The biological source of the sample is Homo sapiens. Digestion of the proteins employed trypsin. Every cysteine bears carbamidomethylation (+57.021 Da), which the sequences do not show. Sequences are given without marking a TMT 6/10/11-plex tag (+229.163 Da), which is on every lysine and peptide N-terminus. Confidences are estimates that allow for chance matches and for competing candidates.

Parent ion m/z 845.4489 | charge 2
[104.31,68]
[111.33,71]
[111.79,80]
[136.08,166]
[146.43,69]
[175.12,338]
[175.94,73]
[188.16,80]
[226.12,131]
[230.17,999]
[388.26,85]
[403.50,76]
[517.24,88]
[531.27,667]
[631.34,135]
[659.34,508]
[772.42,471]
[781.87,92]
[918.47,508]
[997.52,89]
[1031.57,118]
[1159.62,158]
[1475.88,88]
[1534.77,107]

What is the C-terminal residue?
Arginine (R)

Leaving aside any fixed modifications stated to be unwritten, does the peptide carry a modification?
No modification to report.

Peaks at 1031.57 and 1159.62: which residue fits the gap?
For a gap of 128.05, the match is glutamine (Q), with residue mass 128.06.

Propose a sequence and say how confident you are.
WDQLPQYQLNR - firm, 99%

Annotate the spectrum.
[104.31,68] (unassigned)
[111.33,71] (unassigned)
[111.79,80] (unassigned)
[136.08,166] (Y immonium)
[146.43,69] (unassigned)
[175.12,338] (y1)
[175.94,73] (unassigned)
[188.16,80] (unassigned)
[226.12,131] (int PQ)
[230.17,999] (tag ion)
[388.26,85] (a1)
[403.50,76] (unassigned)
[517.24,88] (int PQYQ)
[531.27,667] (b2)
[631.34,135] (a3)
[659.34,508] (b3)
[772.42,471] (b4)
[781.87,92] (unassigned)
[918.47,508] (y7)
[997.52,89] (b6)
[1031.57,118] (y8)
[1159.62,158] (y9)
[1475.88,88] (unassigned)
[1534.77,107] (unassigned)

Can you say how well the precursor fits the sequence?
Calculated m/z 845.4491 implies an error of -0.3 ppm.